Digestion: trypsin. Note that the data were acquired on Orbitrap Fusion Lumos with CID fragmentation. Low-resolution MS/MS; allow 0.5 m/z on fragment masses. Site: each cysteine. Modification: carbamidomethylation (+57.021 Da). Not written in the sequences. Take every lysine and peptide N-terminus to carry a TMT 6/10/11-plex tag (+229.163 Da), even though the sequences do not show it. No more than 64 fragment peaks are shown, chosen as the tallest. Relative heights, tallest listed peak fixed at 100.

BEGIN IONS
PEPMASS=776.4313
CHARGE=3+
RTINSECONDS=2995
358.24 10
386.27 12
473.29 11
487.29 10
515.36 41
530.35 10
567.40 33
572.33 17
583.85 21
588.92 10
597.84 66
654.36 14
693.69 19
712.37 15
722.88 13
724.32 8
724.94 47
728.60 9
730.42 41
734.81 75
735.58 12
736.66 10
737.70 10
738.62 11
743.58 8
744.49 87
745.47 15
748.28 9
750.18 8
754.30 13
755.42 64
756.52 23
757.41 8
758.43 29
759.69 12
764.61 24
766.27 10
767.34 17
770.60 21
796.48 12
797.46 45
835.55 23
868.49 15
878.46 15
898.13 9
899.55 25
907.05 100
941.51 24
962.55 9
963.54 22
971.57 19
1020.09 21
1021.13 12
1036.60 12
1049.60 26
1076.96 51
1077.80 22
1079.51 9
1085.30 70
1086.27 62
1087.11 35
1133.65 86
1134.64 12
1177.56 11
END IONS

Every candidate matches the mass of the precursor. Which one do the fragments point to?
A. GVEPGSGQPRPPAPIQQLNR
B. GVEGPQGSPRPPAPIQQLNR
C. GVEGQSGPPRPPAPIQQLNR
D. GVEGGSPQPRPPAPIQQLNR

B. Ion matches (b and y): 20 for A, 24 for B, 22 for C and 21 for D.

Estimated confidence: firm
Explained peaks:
- 530.35: y4
- 868.49: y7
- 1036.60: y9
- 1133.65: y10
- 567.40: y10++
- 766.27: y14++
- 878.46: y16++
- 907.05: y17++
- 971.57: y18++
- 386.27: b2
- 515.36: b3
- 572.33: b4
- 797.46: b6
- 941.51: b8
- 597.84: b10++
- 730.42: b13++
- 835.55: b15++
- 899.55: b16++
- 963.54: b17++
- 1020.09: b18++
- 1076.96: b19++
- 358.24: a2
- 487.29: a3
- 1134.64: y10 13C